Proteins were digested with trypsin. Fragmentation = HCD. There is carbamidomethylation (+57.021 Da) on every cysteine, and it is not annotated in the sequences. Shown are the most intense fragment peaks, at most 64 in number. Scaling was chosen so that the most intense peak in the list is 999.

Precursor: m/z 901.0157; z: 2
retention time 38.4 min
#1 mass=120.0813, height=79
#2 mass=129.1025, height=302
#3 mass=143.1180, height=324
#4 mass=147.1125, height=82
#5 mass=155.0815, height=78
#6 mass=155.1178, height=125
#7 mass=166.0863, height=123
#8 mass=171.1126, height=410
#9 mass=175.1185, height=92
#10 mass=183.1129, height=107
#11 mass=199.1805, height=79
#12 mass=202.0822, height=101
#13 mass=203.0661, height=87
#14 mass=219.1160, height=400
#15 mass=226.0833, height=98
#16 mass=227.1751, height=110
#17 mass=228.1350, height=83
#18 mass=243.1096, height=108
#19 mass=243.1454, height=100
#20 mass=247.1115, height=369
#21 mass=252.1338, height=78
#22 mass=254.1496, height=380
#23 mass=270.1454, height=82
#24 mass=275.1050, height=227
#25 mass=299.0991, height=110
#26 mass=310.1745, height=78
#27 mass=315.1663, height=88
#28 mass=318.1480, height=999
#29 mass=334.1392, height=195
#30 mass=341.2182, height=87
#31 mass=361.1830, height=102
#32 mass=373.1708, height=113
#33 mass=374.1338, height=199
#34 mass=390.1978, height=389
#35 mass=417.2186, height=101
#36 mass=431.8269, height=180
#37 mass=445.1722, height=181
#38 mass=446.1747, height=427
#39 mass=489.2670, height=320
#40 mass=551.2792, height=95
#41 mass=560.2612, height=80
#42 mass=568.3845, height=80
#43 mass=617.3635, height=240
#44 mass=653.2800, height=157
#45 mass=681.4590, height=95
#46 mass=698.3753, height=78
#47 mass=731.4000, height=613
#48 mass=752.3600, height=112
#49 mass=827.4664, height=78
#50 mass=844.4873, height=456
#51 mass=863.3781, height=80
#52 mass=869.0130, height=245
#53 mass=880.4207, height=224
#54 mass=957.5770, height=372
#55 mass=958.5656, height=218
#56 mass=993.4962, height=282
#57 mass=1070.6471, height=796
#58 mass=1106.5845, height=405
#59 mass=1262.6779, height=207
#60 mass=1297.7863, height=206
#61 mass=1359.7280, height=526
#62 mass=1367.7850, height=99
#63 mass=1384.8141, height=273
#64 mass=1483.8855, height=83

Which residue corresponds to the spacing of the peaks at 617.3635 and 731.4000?
The gap amounts to 114.0365; the matching residue is asparagine (N) at residue mass 114.0429.

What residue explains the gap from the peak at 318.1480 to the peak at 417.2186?
Peak-to-peak difference 99.0706; matches valine (V), residue mass 99.0684.

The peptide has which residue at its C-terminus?
K, that is, lysine.

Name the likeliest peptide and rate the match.
AVM[+15.9949]VSNILLINKVNEK
ID confidence: almost certain
Other possibilities: none

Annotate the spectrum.
* 147.1125 = y1
* 390.1978 = y3
* 489.2670 = y4
* 617.3635 = y5
* 731.4000 = y6
* 844.4873 = y7
* 957.5770 = y8
* 1297.7863 = y11
* 1384.8141 = y12
* 1483.8855 = y13
* 171.1126 = b2
* 318.1480 = b3
* 417.2186 = b4
* 129.1025 = y1-H2O
* 373.1708 = y3-NH3
* 827.4664 = y7-NH3
* 1367.7850 = y12-NH3
* 254.1496 = b3-CH4SO
* 143.1180 = a2
* 869.0130 = p-CH4SO²⁺
* 199.1805 = internal IL-CO
* 202.0822 = internal SN
* 219.1160 = internal VM[+15.9949]-CO
* 227.1751 = internal IL
* 228.1350 = internal NI
* 243.1454 = internal NK
* 247.1115 = internal VM[+15.9949]
* 315.1663 = internal SNI
* 341.2182 = internal NIL

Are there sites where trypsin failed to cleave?
1; cleavage was missed after K12.

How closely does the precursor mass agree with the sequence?
The expected m/z is 901.0162, making the error -0.6 ppm.

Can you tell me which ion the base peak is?
m/z 318.1480 is b3: the first 3 residues (AVM), charge 1+.

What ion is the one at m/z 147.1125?
m/z 147.1125 represents y1, namely the last residue (K), charge 1+.